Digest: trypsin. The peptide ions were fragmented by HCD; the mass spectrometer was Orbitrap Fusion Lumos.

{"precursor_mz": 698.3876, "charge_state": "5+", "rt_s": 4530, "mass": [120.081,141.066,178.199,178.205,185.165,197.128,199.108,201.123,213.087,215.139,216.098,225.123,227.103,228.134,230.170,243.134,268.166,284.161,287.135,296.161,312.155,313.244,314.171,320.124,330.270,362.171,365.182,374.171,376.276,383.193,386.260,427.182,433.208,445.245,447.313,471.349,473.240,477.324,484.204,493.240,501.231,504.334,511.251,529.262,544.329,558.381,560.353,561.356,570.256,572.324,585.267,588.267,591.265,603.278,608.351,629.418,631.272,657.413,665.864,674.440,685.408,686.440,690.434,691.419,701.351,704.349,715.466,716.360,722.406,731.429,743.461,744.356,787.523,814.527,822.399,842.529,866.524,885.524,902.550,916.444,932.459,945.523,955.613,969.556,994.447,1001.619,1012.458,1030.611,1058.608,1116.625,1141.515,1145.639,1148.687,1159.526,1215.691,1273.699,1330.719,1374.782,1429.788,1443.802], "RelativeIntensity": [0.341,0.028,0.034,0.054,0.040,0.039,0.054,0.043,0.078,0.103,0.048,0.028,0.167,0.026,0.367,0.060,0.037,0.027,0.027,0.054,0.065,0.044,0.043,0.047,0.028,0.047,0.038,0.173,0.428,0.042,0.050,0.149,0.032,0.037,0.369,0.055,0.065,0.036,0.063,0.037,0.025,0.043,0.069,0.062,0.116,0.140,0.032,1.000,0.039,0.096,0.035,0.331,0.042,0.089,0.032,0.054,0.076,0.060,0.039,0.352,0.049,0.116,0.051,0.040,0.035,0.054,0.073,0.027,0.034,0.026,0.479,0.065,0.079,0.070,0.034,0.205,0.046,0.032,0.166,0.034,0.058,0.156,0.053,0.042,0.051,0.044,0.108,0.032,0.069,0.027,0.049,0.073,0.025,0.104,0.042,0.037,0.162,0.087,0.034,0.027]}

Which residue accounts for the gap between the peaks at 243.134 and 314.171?
It works out to 71.037, which fits alanine (A) (residue mass 71.037).

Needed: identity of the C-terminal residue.
K, lysine.

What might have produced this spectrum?
ELASQPDVDGFLVGGASLK[TMT6plex]PEFVDIINAK[TMT6plex] 0.99

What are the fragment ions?
120.08: imm(F), 199.11: internal PE-CO, 201.12: internal SL, 213.09: internal PD, 215.14: a2, 216.10: internal SQ, 225.12: b2-H2O, 227.10: internal PE, 228.13: internal IN, 230.17: cleaved tag, 243.13: b2, 287.14: internal ASQ, 296.16: b3-H2O, 312.16: internal PDV, 314.17: b3, 320.12: internal DGF, 362.17: internal FVD, 374.17: internal PEF, 376.28: y1, 383.19: b4-H2O, 427.18: internal PDVD, 433.21: internal DGFL, 447.31: y2, 471.35: internal LK[TMT6plex], 473.24: internal PEFV, 484.20: internal PDVDG, 511.25: b5-H2O, 529.26: b5, 544.33: y3-NH3, 558.38: internal SLK[TMT6plex], 561.36: y3, 588.27: internal PEFVD, 629.42: internal ASLK[TMT6plex], 631.27: internal PDVDGF, 657.41: y4-NH3, 674.44: y4, 701.35: internal PEFVDI, 731.43: internal K[TMT6plex]PEF, 787.52: y5, 822.40: b8-H2O, 866.52: y11²⁺, 885.52: y6-NH3, 902.55: y6, 994.45: b10-H2O, 1001.62: y7, 1012.46: b10, 1030.61: y15²⁺, 1141.52: b11-H2O, 1148.69: y8, 1159.53: b11, 1374.78: y10